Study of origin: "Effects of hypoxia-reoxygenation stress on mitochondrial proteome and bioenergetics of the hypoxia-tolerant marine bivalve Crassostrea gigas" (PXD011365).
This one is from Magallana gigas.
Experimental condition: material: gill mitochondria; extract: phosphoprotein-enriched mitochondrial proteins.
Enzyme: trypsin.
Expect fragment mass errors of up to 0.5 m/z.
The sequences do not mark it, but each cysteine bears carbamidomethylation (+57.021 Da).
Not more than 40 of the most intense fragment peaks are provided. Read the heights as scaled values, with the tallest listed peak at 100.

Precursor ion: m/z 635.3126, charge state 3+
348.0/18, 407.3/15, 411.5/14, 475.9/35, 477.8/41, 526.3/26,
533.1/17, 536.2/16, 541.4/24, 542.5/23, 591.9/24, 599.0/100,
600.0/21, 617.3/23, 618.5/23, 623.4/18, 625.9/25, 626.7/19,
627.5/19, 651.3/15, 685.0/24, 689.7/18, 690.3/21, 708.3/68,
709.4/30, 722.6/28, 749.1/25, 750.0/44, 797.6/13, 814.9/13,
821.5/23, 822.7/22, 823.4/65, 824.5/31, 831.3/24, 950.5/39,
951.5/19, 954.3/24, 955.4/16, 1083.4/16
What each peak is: 407.3 [y3] | 536.2 [y4] | 651.3 [y5] | 708.3 [y6] | 823.4 [y7] | 954.3 [y8] | 477.8 [y8 2+] | 1083.4 [y9] | 591.9 [y10 2+] | 689.7 [y12 2+] | 526.3 [b5] | 623.4 [b6] | 722.6 [b7] | 821.5 [b8] | 411.5 [b8 2+] | 950.5 [b9] | 475.9 [b9 2+] | 541.4 [b10 2+] | 599.0 [b11 2+] | 627.5 [b12 2+] | 685.0 [b13 2+] | 814.9 [b15 2+] | 709.4 [y6 isotope] | 824.5 [y7 isotope] | 951.5 [b9 isotope] | 955.4 [y8 isotope]
Top candidate: IKVANPVVEMDGDEMTR
Estimated probability: 0.99
Modifications: none | Monoisotopic mass: 1902.9179 Da | Precursor mass error: -1.0 ppm | Bond coverage: 11 of 16 | Precursor neutral mass: 1902.916 Da | Residues the ladder does not order: I1-N5, T16-R17